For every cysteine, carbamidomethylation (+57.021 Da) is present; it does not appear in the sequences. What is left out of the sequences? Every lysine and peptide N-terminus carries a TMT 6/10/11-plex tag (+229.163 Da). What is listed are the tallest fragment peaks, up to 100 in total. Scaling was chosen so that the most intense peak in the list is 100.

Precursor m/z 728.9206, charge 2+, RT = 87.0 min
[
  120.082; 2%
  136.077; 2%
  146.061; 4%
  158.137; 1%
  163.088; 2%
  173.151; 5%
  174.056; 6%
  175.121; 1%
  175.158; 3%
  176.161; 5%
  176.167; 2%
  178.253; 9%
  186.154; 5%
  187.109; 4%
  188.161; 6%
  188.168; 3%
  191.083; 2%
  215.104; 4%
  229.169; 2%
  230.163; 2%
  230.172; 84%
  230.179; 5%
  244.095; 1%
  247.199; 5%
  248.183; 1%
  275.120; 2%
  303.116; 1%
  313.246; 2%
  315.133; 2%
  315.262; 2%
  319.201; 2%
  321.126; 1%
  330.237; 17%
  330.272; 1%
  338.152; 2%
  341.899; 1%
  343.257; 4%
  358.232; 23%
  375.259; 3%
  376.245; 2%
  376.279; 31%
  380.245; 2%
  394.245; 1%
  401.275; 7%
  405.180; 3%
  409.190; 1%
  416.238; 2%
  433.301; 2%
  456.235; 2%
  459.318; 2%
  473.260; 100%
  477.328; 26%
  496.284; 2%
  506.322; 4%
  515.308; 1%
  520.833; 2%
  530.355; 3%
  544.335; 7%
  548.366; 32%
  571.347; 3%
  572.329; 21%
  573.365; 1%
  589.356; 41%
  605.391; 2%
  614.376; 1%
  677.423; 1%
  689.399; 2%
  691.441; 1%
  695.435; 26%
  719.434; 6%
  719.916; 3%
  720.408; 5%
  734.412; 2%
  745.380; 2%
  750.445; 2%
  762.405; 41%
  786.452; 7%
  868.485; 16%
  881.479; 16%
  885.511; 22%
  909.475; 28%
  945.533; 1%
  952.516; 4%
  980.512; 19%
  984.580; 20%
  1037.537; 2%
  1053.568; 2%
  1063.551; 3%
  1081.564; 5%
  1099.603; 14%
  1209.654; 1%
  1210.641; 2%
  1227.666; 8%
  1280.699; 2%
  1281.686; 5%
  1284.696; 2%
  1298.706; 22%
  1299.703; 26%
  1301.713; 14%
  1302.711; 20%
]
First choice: QDVW(kyn)FATK (highly likely, 90%)
Elemental formula: C62[13C]8H107N13[15N]2O18; Precursor mass error: +9.5 ppm; Source protein: Isocitrate dehydrogenase [NADP] (Dhaf_1523, B8FP50); Neutral mass: 1455.827 Da; Order taken from the database: none
Peak assignments: 120.082: immonium F, 187.109: internal DV-28, 215.104: internal DV, 230.172: tag ion, 330.237: a1, 338.152: internal W(kyn)F, 358.232: b1, 376.279: y1, 405.180: internal DVW(kyn), 409.190: internal W(kyn)FA, 456.235: b2-17, 459.318: y2-18, 473.260: b2, 477.328: y2, 530.355: y3-18, 544.335: a3, 548.366: y3, 572.329: b3, 677.423: y4-18, 695.435: y4, 719.916: p-18^2, 720.408: p-17^2, 734.412: a4, 745.380: b4-17, 762.405: b4, 868.485: y5-17, 881.479: a5, 885.511: y5, 909.475: b5, 952.516: a6, 980.512: b6, 984.580: y6, 1053.568: a7, 1063.551: b7-18, 1081.564: b7, 1099.603: y7

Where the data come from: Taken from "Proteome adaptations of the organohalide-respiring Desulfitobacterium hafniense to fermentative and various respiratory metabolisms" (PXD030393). Derived from Desulfitobacterium hafniense DCB-2. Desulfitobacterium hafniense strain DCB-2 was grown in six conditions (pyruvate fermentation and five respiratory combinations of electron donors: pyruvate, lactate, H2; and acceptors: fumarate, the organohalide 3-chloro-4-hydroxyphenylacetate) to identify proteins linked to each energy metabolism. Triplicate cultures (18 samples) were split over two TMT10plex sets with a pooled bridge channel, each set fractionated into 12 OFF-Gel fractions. Recorded for this sample: strain: DCB-2; material: cells; extract: OFF-Gel peptide fraction; fraction: 06. Digestion of the proteins employed trypsin. These are HCD spectra acquired on Orbitrap Fusion Lumos.